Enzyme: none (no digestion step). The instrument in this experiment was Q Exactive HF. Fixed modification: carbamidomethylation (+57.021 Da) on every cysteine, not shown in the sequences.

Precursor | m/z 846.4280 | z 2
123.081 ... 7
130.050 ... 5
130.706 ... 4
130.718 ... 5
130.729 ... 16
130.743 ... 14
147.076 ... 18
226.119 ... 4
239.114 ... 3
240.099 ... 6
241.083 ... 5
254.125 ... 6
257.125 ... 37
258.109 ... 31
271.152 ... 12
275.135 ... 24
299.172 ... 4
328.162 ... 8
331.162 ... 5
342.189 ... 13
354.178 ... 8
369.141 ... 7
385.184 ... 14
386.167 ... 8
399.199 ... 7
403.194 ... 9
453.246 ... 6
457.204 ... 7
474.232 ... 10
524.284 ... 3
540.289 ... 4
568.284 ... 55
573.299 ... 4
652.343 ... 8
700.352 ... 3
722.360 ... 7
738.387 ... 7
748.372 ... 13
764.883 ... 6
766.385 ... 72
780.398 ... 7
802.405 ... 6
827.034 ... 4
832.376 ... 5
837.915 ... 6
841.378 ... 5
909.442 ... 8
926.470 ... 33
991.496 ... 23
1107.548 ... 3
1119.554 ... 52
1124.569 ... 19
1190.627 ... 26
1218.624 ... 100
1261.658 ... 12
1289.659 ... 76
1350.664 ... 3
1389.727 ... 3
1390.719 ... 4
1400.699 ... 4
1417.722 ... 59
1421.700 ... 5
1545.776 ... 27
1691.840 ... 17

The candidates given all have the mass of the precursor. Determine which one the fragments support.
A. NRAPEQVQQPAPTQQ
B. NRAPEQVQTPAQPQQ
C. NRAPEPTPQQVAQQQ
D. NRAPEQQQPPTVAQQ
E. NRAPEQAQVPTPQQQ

C fits best. Ion matches (b and y): 10 for A, 10 for B, 19 for C, 10 for D and 12 for E.

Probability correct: 99%
Explained peaks: 130.050 -> y1-17; 147.076 -> y1; 226.119 -> int PQ; 254.125 -> b2-17; 257.125 -> y2-18; 258.109 -> y2-17; 271.152 -> b2; 275.135 -> y2; 299.172 -> int QVA; 328.162 -> int AQQ; 342.189 -> b3; 354.178 -> int PQQ; 385.184 -> y3-18; 386.167 -> y3-17; 403.194 -> y3; 453.246 -> int PQQV; 457.204 -> y4-17; 474.232 -> y4; 524.284 -> int PQQVA; 540.289 -> a5; 568.284 -> b5; 573.299 -> y5; 652.343 -> int PQQVAQ; 700.352 -> b13-18^2; 738.387 -> a7; 748.372 -> b7-18; 764.883 -> b14-17^2; 766.385 -> b7; 780.398 -> y14-18^2; 837.915 -> p-17^2; 909.442 -> y8-17; 926.470 -> y8; 991.496 -> b9; 1107.548 -> y10-17; 1119.554 -> b10; 1124.569 -> y10; 1190.627 -> a11; 1218.624 -> b11; 1261.658 -> a12; 1289.659 -> b12; 1350.664 -> y12; 1389.727 -> a13; 1390.719 -> a13 iso1; 1400.699 -> b13-17; 1417.722 -> b13; 1421.700 -> y13; 1545.776 -> b14; 1691.840 -> p